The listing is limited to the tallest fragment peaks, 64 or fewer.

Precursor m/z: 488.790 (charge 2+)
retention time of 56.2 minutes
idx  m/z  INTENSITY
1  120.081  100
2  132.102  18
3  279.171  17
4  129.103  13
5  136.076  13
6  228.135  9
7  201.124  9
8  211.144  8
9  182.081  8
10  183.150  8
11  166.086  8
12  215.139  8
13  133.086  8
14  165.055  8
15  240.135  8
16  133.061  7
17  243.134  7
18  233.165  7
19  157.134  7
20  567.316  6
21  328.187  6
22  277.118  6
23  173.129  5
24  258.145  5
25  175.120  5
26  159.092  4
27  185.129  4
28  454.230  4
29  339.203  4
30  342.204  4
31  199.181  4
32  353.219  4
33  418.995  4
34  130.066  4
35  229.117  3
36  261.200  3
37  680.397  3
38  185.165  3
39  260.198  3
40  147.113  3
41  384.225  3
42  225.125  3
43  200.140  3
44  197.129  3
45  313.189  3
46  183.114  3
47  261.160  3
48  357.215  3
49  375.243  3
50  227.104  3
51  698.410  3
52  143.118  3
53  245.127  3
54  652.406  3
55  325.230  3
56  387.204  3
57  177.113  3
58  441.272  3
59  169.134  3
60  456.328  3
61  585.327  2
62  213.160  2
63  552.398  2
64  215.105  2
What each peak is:
ion	m/z
immonium F	120.081
y1	132.102
int(DL-CO)	201.124
int(VD)	215.105
int(DL)	229.117
b2-H2O	240.135
b2	258.145
y2-H2O	261.160
y2	279.171
int(VDL)	328.187
b3-H2O	339.203
int(DLL)	342.204
b3	357.215
int(VDLL)	441.272
b4-H2O	454.230
b5-H2O	567.316
b5	585.327
b6-H2O	680.397
b6	698.410
Possible sequences:
  EKVDLLFL: confident
Mods: none
Elemental formula: C47H77N9O13
Calculated mass: 975.5641 Da
Explained intensity: 48%
Backbone bonds with an ion: 5 of 7
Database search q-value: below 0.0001
Neutral mass: 975.565 Da
Cleavage: one end was not made by the enzyme

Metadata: The biological source of the sample is Mus musculus. Recorded for this sample: material: kidney mitochondrial membranes; genotype: Ndufs4 knockout (-/-); health: Leigh syndrome model; time: age 4-5 weeks. Digestion protease: trypsin. Run on Q Exactive HF, fragmented with HCD.